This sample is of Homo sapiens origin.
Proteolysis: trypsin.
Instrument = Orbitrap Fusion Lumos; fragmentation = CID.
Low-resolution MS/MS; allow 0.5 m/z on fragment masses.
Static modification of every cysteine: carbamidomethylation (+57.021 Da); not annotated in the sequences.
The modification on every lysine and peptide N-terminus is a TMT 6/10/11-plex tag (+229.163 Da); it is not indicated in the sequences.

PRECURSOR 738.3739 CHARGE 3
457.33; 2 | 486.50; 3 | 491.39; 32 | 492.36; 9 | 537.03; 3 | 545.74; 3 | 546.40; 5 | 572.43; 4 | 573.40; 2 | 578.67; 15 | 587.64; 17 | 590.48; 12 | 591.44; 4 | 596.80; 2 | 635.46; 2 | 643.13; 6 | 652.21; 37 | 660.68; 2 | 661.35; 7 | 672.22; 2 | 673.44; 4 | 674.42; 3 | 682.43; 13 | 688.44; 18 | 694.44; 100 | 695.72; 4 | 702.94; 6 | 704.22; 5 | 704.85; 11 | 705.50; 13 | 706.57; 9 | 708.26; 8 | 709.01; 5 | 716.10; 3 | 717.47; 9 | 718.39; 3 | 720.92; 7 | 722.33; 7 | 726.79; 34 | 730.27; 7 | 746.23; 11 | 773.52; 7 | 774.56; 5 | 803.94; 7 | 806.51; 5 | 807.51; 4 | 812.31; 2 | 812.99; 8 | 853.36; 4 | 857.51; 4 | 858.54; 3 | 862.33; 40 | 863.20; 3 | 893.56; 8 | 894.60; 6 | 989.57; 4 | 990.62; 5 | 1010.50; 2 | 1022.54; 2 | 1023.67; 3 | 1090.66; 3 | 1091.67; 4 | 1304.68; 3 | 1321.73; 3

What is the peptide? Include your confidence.
DLSEVSETTESTDVKD
ID confidence: 99%

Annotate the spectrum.
491.39: y(2)
492.36: y(2) 13C
572.43: y(3)-18
587.64: b(9)-18(2+)
590.48: y(3)
591.44: y(3) 13C
652.21: b(10)-18(2+)
688.44: y(4)-17
705.50: y(4)
720.92: y(11)(2+)
746.23: b(12)-18(2+)
773.52: b(5)
774.56: b(5) 13C
806.51: y(5)
862.33: b(14)(2+)
893.56: y(6)
894.60: y(6) 13C
989.57: b(7)
1022.54: y(7)
1090.66: b(8)

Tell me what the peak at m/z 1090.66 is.
What appears at m/z 1090.66 is b(8), namely the first 8 residues (DLSEVSET), charge 1+.

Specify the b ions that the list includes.
b5, b7, b8 and b14.

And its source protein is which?
N-alpha-acetyltransferase 10 (NAA10, P41227), residues 211 to 226.